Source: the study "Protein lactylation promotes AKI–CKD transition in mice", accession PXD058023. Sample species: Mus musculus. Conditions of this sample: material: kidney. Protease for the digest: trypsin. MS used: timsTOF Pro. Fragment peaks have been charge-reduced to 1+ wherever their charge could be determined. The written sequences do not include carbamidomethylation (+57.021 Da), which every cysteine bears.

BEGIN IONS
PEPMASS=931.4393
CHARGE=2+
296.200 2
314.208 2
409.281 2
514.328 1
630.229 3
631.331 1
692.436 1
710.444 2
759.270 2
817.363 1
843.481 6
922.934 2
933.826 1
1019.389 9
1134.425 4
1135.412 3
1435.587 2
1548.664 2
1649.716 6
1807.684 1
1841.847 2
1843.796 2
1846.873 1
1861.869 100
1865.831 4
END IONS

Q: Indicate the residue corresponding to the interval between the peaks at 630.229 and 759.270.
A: The step is 129.041; glutamate (E) has residue mass 129.043 and matches it.

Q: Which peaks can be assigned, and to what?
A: b3-H2O 296.20, b3 314.21, b4-H2O 409.28, b5 514.33, y6 630.23, b6-H2O 710.44, y7 759.27, b7 843.48, precursor-NH3++ 922.93, y9 1019.39, y10 1134.43, y12 1435.59, y13 1548.66, y14 1649.72, precursor 1861.87

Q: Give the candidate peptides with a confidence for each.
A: LVTISK[+86.0368]DPYEACDGAH (0.90)

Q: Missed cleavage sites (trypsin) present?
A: No missed sites.

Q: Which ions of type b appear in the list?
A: b3, b5 and b7.

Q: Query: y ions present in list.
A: y6, y7, y9, y10, y12, y13 and y14.

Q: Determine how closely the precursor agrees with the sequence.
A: Error in ppm: +4.1 (calculated m/z 931.4355).